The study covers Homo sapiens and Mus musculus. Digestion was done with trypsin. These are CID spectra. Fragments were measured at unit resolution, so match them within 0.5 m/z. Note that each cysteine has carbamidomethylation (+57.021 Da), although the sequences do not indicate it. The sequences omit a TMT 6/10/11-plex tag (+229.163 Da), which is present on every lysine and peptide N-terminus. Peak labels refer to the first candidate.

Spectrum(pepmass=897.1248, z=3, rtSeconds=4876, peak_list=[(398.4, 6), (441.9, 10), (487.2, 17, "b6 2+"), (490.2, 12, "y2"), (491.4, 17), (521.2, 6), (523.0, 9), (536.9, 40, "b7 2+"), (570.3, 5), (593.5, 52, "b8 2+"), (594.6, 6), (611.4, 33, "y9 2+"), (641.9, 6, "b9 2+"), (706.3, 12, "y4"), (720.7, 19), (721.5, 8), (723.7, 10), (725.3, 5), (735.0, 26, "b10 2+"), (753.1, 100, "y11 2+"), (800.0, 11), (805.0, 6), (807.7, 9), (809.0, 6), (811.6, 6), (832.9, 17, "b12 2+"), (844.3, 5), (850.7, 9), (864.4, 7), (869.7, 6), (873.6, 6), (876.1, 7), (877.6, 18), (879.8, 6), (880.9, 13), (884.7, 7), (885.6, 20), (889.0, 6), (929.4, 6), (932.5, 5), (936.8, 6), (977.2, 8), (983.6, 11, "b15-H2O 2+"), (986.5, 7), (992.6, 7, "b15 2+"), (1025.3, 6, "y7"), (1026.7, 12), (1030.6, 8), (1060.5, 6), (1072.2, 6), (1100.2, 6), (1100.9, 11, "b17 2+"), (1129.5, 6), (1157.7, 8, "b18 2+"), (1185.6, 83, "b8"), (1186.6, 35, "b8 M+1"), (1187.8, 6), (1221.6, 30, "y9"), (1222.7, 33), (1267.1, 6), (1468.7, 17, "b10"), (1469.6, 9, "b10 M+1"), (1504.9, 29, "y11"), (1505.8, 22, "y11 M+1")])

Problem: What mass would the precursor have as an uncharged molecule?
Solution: The value is 2688.353 Da, the product of (m/z − 1.00728) and 3.

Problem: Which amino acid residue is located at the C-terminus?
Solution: Lysine (K)

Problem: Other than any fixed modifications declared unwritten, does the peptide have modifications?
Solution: Negative.

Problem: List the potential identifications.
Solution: LDHSMCVIPWPVMSTSENK
Probability: 99%

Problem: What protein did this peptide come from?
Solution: Rab9 effector protein with kelch motifs (Rabepk, Q8VCH5, Mus musculus), residues 302 to 320.